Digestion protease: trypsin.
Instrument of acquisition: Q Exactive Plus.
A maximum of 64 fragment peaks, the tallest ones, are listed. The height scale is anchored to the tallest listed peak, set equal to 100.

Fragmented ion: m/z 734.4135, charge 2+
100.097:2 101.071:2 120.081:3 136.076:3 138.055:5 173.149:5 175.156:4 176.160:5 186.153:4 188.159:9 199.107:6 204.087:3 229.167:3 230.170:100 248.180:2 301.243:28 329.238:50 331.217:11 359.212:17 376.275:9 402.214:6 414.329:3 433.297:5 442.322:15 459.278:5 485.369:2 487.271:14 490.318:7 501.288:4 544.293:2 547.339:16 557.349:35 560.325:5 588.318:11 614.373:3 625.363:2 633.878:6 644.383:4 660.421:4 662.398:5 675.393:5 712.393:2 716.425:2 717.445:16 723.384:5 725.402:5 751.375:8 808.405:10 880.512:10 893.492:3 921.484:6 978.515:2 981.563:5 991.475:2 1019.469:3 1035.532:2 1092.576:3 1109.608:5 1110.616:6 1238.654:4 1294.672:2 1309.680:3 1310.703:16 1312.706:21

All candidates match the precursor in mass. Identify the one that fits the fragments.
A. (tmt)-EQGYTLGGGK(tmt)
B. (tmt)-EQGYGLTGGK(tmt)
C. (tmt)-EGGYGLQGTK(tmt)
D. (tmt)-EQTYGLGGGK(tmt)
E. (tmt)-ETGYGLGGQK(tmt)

D, namely (tmt)-EQTYGLGGGK(tmt). Ion matches (b and y): 14 for A, 10 for B, 4 for C, 17 for D and 3 for E.

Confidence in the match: 99%
Annotation:
| m/z | ion |
|---|---|
| 230.170 | cleaved tag |
| 359.212 | b1 |
| 717.445 | y6 |
| 547.339 | y4 |
| 487.271 | b2 |
| 331.217 | a1 |
| 588.318 | b3 |
| 880.512 | y7 |
| 808.405 | b5 |
| 376.275 | y1 |
| 751.375 | b4 |
| 490.318 | y3 |
| 921.484 | b6 |
| 1110.616 | y9 13C |
| 433.297 | y2 |
| 981.563 | y8 |
| 560.325 | a3 |
| 1109.608 | y9 |
| 725.402 | p-H2O^2+ |
| 723.384 | a4 |
| 459.278 | a2 |
| 660.421 | y5 |
| 136.076 | imm(Y) |
| 1092.576 | y9-NH3 |
| 893.492 | a6 |
| 978.515 | b7 |
| 101.071 | imm(Q) |
| 1035.532 | b8 |